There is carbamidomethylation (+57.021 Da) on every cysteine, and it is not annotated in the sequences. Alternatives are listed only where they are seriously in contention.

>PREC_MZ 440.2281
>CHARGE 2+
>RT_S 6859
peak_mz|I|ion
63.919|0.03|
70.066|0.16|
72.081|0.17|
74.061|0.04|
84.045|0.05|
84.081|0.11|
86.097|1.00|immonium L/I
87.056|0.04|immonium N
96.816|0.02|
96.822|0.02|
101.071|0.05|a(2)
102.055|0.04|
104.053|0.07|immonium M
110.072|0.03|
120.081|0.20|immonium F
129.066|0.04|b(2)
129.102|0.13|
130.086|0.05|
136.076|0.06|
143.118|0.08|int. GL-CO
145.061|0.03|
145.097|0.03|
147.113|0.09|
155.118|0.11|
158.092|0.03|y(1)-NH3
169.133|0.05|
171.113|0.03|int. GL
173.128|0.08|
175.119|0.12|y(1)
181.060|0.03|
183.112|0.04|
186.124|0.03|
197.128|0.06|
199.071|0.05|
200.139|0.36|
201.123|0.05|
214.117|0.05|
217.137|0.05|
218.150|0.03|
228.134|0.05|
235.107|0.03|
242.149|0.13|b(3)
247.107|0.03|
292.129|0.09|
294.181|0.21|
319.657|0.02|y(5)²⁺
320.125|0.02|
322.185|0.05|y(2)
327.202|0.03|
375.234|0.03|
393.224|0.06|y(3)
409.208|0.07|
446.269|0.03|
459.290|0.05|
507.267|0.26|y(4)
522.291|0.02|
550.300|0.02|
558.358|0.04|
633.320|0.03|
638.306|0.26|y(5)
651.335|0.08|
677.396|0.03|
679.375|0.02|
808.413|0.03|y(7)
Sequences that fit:
- AGLMNAFR (confidence 0.99)
PTMs: none; Bonds covered: 7 of 7; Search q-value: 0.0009; Observed mass: 878.442 Da; Specificity: one end was not made by the enzyme

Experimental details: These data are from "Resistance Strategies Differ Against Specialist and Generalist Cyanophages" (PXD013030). Experimental condition: organism: Synechococcus; treatment: cyanophage infection. Digestion: trypsin. Instrument = Q Exactive; fragmentation = HCD.